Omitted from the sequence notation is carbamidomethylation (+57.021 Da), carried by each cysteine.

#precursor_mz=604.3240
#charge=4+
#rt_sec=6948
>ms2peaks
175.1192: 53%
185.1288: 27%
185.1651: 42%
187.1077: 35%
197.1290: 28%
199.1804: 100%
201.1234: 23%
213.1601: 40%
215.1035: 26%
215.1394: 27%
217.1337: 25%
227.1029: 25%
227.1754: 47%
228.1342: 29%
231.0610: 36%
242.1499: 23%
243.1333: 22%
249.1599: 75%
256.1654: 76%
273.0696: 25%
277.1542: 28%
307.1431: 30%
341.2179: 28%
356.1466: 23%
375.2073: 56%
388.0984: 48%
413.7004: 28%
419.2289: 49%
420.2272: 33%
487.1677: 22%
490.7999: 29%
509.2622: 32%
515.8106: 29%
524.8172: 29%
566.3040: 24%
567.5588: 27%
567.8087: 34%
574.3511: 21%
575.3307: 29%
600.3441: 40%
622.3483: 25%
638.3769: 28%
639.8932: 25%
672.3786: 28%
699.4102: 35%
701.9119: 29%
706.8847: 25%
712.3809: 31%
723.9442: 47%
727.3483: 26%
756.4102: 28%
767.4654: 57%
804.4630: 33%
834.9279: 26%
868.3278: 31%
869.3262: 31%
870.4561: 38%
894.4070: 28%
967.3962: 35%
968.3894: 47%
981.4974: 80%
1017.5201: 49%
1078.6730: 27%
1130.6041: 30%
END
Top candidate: FPEEVQKDVVILFSAHSLPMK
Certainty: 0.90
PTMs: none
Formula: C112H176N26O31S
Share of listed intensity explained: 17%
Taxon: Nematostella vectensis
Observed mass: 2413.267 Da
Explained peaks: 375.2073 y3 | 712.3809 y6 | 870.4561 y8 | 1017.5201 y9 | 509.2622 y9++ | 1130.6041 y10 | 622.3483 y11++ | 756.4102 y20+++ | 567.5588 y20++++ | 217.1337 a2 | 567.8087 y20++++ M+1

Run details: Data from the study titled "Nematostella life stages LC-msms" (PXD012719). Sample origin: Nematostella vectensis. Peptides were produced with trypsin as the protease. The peptide ions were fragmented by HCD; the mass spectrometer was Q Exactive.